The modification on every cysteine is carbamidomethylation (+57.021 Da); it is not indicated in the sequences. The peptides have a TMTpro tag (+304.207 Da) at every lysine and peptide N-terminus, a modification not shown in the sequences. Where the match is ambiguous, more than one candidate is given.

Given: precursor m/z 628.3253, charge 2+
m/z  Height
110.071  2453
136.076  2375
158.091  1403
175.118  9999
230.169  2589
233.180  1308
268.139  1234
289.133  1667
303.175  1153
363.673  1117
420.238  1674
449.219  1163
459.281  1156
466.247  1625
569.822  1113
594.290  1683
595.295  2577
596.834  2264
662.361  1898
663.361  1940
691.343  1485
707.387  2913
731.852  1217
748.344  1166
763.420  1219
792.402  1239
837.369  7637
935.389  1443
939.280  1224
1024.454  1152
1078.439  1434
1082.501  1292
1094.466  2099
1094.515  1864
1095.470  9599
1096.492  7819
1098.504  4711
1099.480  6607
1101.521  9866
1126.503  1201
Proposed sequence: CEPVYQR - 0.98
Mods: only the fixed ones
Chemical formula: C48[13C]7H87N13[15N]2O16S
Precursor error: +0.7 ppm
Backbone bonds with an ion: 5 of 6
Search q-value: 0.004
Neutral mass: 1254.636 Da
Cleavage: one end was not made by the enzyme
Stretches of unproven order: C1-E2
Labelled peaks:
175.118  y1 +R
303.175  y2 +Q
466.247  y3 +Y
662.361  y5 +PV
594.290  b2 +CE
691.343  b3 +P
158.091  y1-NH3
449.219  y3-NH3
136.076  Imm-Y

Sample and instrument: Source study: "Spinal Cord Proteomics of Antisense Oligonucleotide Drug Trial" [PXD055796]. Sample species: Homo sapiens. Conditions of this sample: run type: fraction series; material: spinal cord tissue; extract: high-pH reversed-phase peptide fraction; fraction: 49. The protease used was trypsin. Instrument used: Orbitrap Astral. Fragmentation used: HCD.